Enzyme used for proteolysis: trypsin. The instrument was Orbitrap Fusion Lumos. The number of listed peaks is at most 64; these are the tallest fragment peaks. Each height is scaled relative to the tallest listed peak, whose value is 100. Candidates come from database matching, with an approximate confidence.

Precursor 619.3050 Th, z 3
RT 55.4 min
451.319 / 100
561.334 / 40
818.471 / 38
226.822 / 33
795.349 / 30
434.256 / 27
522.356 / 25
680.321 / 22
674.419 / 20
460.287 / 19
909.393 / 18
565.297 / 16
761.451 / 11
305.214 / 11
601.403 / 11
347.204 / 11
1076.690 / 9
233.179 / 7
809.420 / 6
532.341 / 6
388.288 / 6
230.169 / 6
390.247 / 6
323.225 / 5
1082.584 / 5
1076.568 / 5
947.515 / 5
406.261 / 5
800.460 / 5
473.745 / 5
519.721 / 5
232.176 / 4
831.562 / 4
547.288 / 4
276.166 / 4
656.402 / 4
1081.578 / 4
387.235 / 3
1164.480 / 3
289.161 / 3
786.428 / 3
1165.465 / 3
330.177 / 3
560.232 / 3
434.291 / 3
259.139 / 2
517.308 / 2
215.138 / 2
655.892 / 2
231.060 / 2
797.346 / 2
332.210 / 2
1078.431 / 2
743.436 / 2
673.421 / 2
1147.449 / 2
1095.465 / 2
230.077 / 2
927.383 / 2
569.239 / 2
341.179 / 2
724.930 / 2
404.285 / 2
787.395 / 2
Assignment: [TMTpro]-EMDDNEGSLTLATR (0.99)
Mass error: -1.2 ppm
Backbone bonds with an ion: 12 of 13
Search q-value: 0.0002
Neutral mass: 1854.893 Da
Fragment ions:
int. LT: 215.138
int. DN: 230.077
int. DD: 231.060
y2-17: 259.139
y2: 276.166
whole tag: 305.214
y3-17: 330.177
y3: 347.204
a1: 406.261
b1: 434.256
y4: 460.287
b2-18: 547.288
y5: 561.334
b2: 565.297
y6-18: 656.402
y6: 674.419
b3: 680.321
y7-18: 743.436
y7: 761.451
b4: 795.349
y8-18: 800.460
y8: 818.471
b5: 909.393
y9: 947.515
b7-17: 1078.431
b7: 1095.465
b8-18: 1164.480
b8-17: 1165.465